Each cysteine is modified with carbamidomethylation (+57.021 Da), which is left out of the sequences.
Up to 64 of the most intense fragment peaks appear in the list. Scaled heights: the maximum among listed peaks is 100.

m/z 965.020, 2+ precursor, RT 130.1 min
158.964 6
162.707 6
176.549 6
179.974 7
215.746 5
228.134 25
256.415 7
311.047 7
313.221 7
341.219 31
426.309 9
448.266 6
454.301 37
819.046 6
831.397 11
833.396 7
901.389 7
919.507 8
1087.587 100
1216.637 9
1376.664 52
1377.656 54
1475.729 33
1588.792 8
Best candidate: AGVLLVCEPAGPVYTGGLR
Confidence: good
Also possible: none found
Modifications: only the fixed ones
Theoretical neutral mass: 1928.0190 Da
Protein's organism: Mus musculus
Residues the ladder does not order: A1-V3, P9-A10, G11-R19
Matched peaks:
158.964 6 ?
162.707 6 ?
176.549 6 ?
179.974 7 ?
215.746 5 ?
228.134 25 b3
256.415 7 ?
311.047 7 ?
313.221 7 a4
341.219 31 b4
426.309 9 a5
448.266 6 ?
454.301 37 b5
819.046 6 ?
831.397 11 ?
833.396 7 ?
901.389 7 ?
919.507 8 y9
1087.587 100 y11
1216.637 9 y12
1376.664 52 y13
1377.656 54 y13 isotope
1475.729 33 y14
1588.792 8 ?

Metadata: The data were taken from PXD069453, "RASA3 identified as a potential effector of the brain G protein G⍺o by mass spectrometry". Taxonomy: Mus musculus. Whole brain lysate pretreated with GDP or GTPγS; anti-Gαo or control IgG crosslinked-bead IP; short SDS-PAGE gel plug, in-gel trypsin digestion; nanoACQUITY UPLC C18, Q Exactive Plus DDA HCD. Conditions of this sample: material: whole brain lysate immunoprecipitate; treatment: control IgG IP; extract: gel plug in-gel tryptic digest. Protein digestion was performed with trypsin. Spectra were recorded on Q Exactive Plus using HCD fragmentation.